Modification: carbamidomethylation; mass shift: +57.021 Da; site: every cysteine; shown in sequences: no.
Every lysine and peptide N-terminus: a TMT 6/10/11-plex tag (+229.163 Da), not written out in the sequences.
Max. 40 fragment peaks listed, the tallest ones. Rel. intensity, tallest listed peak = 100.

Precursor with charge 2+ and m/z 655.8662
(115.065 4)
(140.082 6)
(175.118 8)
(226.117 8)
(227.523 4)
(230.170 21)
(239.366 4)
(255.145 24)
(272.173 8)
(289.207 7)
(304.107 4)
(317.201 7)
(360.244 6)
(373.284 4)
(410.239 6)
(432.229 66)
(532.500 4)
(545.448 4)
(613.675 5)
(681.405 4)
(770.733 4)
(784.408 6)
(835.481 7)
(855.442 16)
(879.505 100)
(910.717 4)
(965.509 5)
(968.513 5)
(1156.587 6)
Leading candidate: SDPTPGALAPR
Confidence: 0.99
Runners-up: -
Modifications: only the fixed ones
Formula: C54[13C]4H96N15[15N]O18
Explained intensity: 80%
Bond coverage: 8 of 10
Organism: Homo sapiens
Annotated peaks:
879.505,y(9)
432.229,b(2)
255.145,y(2)-NH3
230.170,cleaved tag
855.442,b(7)
272.173,y(2)
226.117,internal-PGA
175.118,y(1)
317.201,b(1)
289.207,a(1)
784.408,b(6)
410.239,internal-PGALA
968.513,b(8)
681.405,y(7)

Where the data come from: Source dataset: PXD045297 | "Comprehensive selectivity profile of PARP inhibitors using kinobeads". The sample was sourced from Homo sapiens. Lysate mix (HEK293, K-562, placenta, HepG2) incubated with kinobeads and inhibitor dose series (30 uM start, 5-fold dilution); TMT labelled, no offline fractionation, Orbitrap LC-MS/MS. Sample conditions: material: lysate mix of HEK293, K-562, HepG2 cells and placenta; method: kinobeads pull-down, TMT labelled. The digesting enzyme was trypsin.